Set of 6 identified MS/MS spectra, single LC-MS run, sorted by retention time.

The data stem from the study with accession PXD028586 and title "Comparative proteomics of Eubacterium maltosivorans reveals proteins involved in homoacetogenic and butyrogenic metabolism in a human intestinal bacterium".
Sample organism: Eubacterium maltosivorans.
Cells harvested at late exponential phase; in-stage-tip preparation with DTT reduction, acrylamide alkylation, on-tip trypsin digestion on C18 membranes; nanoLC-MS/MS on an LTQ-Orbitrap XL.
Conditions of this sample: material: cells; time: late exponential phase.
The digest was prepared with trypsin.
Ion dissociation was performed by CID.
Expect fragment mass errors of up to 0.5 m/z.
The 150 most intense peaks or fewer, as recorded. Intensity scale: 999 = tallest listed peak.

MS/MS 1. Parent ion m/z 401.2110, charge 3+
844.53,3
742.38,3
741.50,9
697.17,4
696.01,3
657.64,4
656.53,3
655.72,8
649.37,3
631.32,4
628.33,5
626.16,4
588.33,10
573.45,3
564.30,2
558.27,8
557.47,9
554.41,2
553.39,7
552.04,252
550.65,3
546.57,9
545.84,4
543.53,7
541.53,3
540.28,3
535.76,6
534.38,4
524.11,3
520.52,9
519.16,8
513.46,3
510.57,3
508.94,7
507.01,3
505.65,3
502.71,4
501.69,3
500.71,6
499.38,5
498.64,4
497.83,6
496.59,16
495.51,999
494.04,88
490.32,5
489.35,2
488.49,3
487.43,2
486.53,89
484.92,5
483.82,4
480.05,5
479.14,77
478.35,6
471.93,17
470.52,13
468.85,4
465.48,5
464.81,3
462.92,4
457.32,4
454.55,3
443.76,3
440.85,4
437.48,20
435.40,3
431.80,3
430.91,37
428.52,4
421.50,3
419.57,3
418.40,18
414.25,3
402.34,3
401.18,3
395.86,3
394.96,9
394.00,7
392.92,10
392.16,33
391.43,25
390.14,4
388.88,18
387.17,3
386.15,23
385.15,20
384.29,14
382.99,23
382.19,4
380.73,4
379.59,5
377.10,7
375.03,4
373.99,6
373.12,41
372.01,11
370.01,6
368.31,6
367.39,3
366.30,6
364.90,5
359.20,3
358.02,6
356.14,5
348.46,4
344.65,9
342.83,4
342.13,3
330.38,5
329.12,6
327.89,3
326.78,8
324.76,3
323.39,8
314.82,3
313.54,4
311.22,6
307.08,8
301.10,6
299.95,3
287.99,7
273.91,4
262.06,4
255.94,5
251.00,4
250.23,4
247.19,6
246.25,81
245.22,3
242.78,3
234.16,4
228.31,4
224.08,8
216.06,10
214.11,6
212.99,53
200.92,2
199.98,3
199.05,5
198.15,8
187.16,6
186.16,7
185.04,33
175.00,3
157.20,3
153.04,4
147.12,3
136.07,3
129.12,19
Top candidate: VLEDNNDRVK [99%]
Modifications: none; Taxon: Eubacterium maltosivorans; Order taken from the database: N5-R8, V9-K10
Labelled peaks: 185.04 a2, 212.99 b2, 246.25 y2, 373.12 y6^2, 385.15 y3-NH3, 430.91 y7^2, 479.14 b8^2, 486.53 y8-H2O^2 or y8-NH3^2, 495.51 y8^2, 552.04 y9^2

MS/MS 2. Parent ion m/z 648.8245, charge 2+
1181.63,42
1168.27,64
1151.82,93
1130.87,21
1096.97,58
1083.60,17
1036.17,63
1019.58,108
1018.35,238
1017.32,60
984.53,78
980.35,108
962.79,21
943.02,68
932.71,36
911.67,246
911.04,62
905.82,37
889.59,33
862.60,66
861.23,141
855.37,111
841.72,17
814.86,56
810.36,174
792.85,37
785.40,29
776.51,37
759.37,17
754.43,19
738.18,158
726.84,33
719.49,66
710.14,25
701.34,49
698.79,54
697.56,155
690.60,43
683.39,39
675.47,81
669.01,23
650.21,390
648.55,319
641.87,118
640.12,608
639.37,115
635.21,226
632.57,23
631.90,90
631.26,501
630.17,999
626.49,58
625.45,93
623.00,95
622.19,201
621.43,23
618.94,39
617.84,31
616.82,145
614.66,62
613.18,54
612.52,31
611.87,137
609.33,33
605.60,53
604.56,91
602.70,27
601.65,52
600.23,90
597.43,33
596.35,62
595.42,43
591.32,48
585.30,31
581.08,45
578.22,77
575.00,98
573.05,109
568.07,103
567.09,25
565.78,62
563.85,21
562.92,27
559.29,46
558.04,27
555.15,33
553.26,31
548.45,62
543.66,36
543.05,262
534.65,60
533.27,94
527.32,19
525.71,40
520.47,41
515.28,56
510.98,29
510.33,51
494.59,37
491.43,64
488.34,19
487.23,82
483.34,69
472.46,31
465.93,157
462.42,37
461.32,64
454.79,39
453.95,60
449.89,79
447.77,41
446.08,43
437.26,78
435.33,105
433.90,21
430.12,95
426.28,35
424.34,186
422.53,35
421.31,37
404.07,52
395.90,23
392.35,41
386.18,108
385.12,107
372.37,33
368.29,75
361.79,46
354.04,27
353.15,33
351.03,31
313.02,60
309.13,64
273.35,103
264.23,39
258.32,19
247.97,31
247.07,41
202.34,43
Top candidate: AGEQTLTATYGGK [99%]
Modifications: none; Taxon: Eubacterium maltosivorans; Order taken from the database: A1-Q4, A8-T9, Y10-K13
Labelled peaks: 368.29 b4-H2O, 386.18 b4, 424.34 y4, 487.23 b5, 488.34 b5+i, 596.35 y6, 600.23 b6, 640.12 precursor-H2O^2, 683.39 b7-H2O, 697.56 y7, 754.43 b8-H2O, 810.36 y8, 911.67 y9

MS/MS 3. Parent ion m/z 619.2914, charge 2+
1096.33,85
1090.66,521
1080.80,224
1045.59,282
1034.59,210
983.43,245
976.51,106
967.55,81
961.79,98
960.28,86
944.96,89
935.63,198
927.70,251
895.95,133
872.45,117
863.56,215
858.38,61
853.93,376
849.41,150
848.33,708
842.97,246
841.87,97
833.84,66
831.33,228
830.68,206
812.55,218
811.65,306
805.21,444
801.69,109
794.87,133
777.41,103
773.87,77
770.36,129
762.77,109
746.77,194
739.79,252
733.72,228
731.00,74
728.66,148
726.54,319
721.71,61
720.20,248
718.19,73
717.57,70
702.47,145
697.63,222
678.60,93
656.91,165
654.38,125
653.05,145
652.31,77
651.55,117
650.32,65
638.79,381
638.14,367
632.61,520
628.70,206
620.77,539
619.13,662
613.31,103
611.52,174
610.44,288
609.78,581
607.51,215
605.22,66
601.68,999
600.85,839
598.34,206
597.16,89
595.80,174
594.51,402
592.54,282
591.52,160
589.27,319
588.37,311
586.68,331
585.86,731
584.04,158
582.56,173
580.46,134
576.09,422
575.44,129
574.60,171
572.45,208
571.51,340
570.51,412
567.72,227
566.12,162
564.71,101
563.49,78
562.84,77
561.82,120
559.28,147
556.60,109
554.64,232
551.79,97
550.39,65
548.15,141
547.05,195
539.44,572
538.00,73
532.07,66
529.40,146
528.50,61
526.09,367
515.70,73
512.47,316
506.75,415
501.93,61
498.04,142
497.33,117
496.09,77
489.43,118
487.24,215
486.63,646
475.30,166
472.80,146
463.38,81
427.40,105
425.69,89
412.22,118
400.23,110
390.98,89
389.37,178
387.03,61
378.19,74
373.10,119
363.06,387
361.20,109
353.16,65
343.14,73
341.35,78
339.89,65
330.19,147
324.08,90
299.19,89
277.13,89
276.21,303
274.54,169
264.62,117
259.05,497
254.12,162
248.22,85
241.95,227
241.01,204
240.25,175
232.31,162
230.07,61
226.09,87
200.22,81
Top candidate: EM(ox)IDTNEITR [99%]
Modifications: oxidation on M2; Taxon: Eubacterium maltosivorans; Order taken from the database: E1-I3, D4-T5, T9-R10
Labelled peaks: 259.05 b2-H2O, 276.21 y2, 389.37 y3, 487.24 b4-H2O, 610.44 precursor-H2O^2, 632.61 y5, 720.20 b6, 831.33 b7-H2O or y7-NH3, 848.33 y7

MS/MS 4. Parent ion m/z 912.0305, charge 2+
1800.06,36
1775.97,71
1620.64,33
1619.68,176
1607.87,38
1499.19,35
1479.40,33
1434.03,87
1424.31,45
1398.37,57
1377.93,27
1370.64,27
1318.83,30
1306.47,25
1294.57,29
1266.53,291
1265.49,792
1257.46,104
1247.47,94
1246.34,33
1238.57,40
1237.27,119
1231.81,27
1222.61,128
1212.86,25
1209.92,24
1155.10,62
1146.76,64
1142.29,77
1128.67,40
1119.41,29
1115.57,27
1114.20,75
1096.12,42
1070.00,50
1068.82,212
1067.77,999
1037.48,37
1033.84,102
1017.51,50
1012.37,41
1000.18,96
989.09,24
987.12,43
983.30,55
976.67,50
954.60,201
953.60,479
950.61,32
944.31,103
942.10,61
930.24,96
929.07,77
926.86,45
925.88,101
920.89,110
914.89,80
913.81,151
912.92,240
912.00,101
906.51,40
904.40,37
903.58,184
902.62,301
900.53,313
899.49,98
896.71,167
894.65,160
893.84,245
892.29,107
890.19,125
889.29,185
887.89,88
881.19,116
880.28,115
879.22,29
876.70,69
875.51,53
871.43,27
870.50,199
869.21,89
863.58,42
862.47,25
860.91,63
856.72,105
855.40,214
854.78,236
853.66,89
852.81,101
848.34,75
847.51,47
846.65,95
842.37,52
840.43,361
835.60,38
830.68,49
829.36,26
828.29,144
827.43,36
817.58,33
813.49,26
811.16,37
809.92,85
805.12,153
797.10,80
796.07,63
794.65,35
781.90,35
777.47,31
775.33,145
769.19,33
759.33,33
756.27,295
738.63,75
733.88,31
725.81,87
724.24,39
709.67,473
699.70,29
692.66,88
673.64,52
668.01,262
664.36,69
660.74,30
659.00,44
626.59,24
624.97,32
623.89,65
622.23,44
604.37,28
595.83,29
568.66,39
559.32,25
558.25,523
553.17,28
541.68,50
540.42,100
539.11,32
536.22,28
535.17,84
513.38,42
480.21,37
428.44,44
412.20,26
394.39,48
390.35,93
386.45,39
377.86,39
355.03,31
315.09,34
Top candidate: ARLILTTAINPTPAGEGK [99%]
Modifications: none; Taxon: Eubacterium maltosivorans; Order taken from the database: A1-A8, P11-T12, P13-A14, G15-E16, G17-K18
Labelled peaks: 315.09 y3-H2O, 390.35 y4, 558.25 y6, 559.32 y6+i, 756.27 y8, 840.43 b8, 870.50 y9, 871.43 y9+i, 902.62 precursor-H2O^2, 953.60 b9, 954.60 b9+i, 983.30 y10, 1037.48 y11-NH3, 1067.77 b10, 1068.82 b10+i, 1238.57 y13-H2O, 1265.49 b12, 1266.53 b12+i, 1619.68 b16, 1620.64 b16+i

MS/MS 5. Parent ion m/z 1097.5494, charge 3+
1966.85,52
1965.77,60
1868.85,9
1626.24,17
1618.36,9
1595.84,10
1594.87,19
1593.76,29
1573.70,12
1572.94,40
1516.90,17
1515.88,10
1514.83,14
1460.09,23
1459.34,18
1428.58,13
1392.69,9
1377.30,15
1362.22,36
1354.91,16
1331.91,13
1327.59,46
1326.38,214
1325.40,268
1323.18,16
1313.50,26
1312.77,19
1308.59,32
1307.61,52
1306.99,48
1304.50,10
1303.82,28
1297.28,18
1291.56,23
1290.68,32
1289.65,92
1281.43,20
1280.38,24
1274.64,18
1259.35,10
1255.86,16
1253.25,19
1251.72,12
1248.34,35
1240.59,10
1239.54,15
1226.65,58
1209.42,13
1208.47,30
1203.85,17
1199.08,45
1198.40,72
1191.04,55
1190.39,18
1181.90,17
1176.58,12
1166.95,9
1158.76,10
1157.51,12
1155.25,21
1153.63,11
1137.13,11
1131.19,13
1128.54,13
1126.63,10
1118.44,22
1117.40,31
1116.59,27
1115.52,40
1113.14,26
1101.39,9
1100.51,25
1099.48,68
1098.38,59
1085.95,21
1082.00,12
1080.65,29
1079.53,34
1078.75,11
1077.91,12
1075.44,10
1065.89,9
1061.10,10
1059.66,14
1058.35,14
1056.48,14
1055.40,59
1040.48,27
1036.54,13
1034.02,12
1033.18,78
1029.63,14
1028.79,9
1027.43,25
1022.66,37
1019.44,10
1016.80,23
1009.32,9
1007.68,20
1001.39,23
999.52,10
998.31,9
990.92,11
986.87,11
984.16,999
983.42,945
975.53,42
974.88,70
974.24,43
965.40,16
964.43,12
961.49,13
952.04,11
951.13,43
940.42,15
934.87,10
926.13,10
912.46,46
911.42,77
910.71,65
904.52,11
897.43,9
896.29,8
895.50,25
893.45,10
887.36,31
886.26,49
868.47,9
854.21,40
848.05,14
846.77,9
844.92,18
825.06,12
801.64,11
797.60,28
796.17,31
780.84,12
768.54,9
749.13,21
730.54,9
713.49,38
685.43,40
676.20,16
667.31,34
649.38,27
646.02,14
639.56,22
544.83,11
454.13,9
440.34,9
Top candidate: (pyro)-QVGGDKVEVSMLVPPGAESHSYEPTPQDIIK [99%]
Modifications: cyclisation to pyroglutamate on the N-terminus; Taxon: Eubacterium maltosivorans; Order taken from the database: Q1-K6, M11-L12, P14-Y22, P24-T25, P26-I30
Labelled peaks: 667.31 b7, 713.49 y6, 796.17 b8, 895.50 b9, 911.42 y8, 912.46 y8+i, 983.42 y18^2, 1033.18 y19^2, 1040.48 y9, 1155.25 y21^2, 1208.47 b12-H2O, 1209.42 b12-H2O+i, 1226.65 b12, 1289.65 b25^2, 1307.61 b13-H2O, 1325.40 b13, 1326.38 b13+i, 1362.22 y25^2, 1572.94 b30^2, 1965.77 y18, 1966.85 y18+i

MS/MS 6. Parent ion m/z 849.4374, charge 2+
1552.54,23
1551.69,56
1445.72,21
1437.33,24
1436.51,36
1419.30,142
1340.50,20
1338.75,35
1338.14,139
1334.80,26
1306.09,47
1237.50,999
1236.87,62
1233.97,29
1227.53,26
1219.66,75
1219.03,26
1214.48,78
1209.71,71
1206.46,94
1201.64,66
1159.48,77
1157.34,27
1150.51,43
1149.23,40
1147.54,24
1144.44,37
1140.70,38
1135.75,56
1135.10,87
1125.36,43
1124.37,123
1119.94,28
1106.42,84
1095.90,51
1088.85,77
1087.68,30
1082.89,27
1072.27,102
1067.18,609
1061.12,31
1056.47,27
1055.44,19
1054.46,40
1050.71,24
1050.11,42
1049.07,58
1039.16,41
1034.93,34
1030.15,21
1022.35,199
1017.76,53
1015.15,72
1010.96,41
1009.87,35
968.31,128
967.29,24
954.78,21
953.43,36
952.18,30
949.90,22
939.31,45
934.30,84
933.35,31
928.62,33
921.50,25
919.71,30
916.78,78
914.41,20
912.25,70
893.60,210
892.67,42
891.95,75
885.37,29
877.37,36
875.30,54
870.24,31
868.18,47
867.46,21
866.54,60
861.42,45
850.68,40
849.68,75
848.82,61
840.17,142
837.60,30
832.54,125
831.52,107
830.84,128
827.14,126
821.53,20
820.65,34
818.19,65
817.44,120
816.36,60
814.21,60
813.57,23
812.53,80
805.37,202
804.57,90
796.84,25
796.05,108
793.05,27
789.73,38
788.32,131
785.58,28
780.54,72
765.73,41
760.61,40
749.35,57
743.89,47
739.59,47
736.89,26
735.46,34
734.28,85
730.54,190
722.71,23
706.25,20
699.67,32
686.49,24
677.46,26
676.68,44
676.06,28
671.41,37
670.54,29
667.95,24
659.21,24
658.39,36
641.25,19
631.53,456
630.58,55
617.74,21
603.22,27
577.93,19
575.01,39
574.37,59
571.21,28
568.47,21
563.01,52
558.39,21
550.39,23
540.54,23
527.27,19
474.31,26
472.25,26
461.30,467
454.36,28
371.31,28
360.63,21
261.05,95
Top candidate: SFEQALEYVGITVNK [99%]
Modifications: none; Taxon: Eubacterium maltosivorans; Order taken from the database: S1-Q4, A5-L6, T12-V13
Labelled peaks: 261.05 y2, 461.30 y4, 574.37 y5, 631.53 y6, 730.54 y7, 788.32 b7-NH3, 805.37 b7, 840.17 precursor-H2O^2, 893.60 y8, 968.31 b8, 1022.35 y9, 1067.18 b9, 1106.42 b10-H2O, 1124.37 b10, 1125.36 b10+i, 1206.46 y11, 1237.50 b11, 1445.72 y13-H2O, 1551.69 b14, 1552.54 b14+i